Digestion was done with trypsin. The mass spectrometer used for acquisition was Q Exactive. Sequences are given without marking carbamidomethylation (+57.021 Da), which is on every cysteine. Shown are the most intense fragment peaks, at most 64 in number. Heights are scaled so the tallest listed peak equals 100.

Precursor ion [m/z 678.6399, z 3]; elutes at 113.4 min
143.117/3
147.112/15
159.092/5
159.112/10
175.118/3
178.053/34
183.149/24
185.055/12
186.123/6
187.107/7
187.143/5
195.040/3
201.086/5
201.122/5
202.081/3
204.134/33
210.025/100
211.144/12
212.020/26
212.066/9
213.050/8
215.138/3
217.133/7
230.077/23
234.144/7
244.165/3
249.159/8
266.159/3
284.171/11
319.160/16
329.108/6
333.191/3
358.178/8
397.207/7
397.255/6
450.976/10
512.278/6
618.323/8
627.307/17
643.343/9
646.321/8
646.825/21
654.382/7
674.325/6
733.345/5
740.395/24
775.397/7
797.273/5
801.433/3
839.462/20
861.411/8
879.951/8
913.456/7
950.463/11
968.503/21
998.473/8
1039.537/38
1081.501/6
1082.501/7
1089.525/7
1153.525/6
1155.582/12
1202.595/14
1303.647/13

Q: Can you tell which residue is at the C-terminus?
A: K, that is, lysine.

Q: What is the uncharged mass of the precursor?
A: It is 2032.898 Da, since (m/z − 1.00728) × 3 gives that value.

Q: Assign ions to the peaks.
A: 147.11 [y1 +K]; 284.17 [y2 +H]; 397.26 [y3 +L]; 512.28 [y4 +D]; 627.31 [y5 +D]; 740.40 [y6 +I]; 839.46 [y7 +V]; 968.50 [y8 +E]; 1039.54 [y9 +A]; 1202.60 [y10 +Y]; 1303.65 [y11 +T]; 230.08 [b2 +DN]; 266.16 [y2-H2O]; 212.07 [b2-H2O]; 213.05 [b2-NH3]; 202.08 [a2]

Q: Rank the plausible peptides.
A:
1. DNSGDGGQTYAEVIDDLHK 0.99

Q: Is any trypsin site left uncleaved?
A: Missed cleavages: none.